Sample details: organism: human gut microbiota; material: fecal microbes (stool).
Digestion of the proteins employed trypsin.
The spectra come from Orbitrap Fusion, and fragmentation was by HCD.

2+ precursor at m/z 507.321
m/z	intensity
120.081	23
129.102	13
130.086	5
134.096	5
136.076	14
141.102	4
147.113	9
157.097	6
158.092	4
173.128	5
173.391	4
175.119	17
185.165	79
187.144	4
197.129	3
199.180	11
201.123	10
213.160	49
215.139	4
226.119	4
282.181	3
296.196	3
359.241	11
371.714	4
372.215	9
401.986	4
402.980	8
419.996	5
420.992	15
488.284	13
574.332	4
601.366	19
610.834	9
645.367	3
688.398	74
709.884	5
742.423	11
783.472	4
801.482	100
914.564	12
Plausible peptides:
1. VLLSLEALR | very high, 99%
Modified residues: none
Backbone bonds with an ion: 7 of 8
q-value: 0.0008
Neutral mass: 1012.627 Da
Order taken from the database: A7-L8
Annotation:
- 175.12: y1 +R
- 359.24: y3 +AL
- 488.28: y4 +E
- 601.37: y5 +L
- 688.40: y6 +S
- 801.48: y7 +L
- 914.56: y8 +L
- 213.16: b2 +VL
- 158.09: y1-NH3
- 783.47: y7-H2O
- 185.17: a2
- 173.13: internal LS-CO
- 201.12: internal LS